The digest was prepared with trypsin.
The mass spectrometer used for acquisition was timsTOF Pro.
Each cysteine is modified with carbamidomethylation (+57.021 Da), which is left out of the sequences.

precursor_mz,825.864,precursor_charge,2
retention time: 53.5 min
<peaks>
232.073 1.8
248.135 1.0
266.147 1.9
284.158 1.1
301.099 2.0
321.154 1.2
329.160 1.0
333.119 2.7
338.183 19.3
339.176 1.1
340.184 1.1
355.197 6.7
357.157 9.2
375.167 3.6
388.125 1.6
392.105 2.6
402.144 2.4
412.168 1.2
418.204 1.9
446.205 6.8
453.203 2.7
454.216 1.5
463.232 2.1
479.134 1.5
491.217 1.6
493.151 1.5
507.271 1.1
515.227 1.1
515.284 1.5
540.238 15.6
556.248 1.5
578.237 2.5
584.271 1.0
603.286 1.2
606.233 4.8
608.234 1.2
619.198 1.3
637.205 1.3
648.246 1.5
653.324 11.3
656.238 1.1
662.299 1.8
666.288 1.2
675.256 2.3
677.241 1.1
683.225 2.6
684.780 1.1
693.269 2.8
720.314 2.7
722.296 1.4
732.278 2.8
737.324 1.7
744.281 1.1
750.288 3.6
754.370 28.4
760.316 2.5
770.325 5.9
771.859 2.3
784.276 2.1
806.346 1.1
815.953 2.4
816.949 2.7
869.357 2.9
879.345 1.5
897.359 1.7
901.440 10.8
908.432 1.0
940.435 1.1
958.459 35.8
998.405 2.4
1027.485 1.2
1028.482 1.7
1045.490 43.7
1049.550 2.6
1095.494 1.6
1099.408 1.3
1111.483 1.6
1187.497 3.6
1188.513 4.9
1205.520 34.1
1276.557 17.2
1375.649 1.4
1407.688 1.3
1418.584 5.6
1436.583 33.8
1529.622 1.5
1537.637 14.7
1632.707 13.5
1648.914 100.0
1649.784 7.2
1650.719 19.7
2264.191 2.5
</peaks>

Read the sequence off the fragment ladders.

Taking the precursor at m/z 825.864 with its charge of 2+, we get a neutral mass of 1649.713 Da.

y ions: C-terminus first, starting mass water plus a proton (19.018):
y2 338.183: +319.165 = maybe R + Y; order not shown
y3 453.203: +115.020 = D
y4 540.238: +87.035 = S
y5 653.324: +113.086 = L/I
y6 754.370: +101.046 = T
y7 901.440: +147.070 = F
y8 958.459: +57.019 = G
y9 1045.490: +87.031 = S
y10 1205.520: +160.030 = C(+57.02)
y11 1276.557: +71.037 = A
y12 1436.583: +160.026 = C(+57.02)
y13 1537.637: +101.054 = T
MH+ exceeds the last y ion by 113.08, corresponding to L/I

Reading the b ions from the N-terminus, with a proton (1.007) as the start:
b ion 375.167: +374.160 = a gap of unknown composition
b ion 446.205: +71.038 = A
b ion 606.233: +160.028 = C(+57.02)
b ion 693.269: +87.036 = S
b ion 750.288: +57.019 = G
b ion 897.359: +147.071 = F
b ion 998.405: +101.046 = T
b ion 1111.483: +113.078 = L/I

What the steps support is LTCACSGFTLSD<319.165>; they leave the rest open. I and L are not distinguished.

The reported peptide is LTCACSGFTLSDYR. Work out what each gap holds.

YR weighs 319.164, for the gap of 319.165.
Calculated mass 1649.718 Da; observed 1649.713 Da.

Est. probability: 99%
Fragment matches: 1045.490: y_9 | 958.459: y_8 | 1205.520: y_10 | 1436.583: y_12 | 754.370: y_6 | 1650.719: precursor | 338.183: y_2 | 1276.557: y_11 | 540.238: y_4 | 1537.637: y_13 | 653.324: y_5 | 901.440: y_7 | 357.157: b_3-H2O | 446.205: b_4 | 1418.584: y_12-H2O | 606.233: b_5 | 375.167: b_3 | 750.288: b_7 | 1187.497: y_10-H2O | 869.357: a_8 | 693.269: b_6 | 732.278: b_7-H2O | 333.119: internal TCA | 453.203: y_3 | 392.105: internal CAC | 760.316: y_13-H2O^2+ | 578.237: a_5 | 998.405: b_9 | 675.256: b_6-H2O | 232.073: internal CA | 897.359: b_8 | 1111.483: b_10 | 879.345: b_8-H2O | 479.134: internal CACS | 493.151: internal TCAC | 722.296: a_7 | 1027.485: y_9-H2O | 321.154: y_2-NH3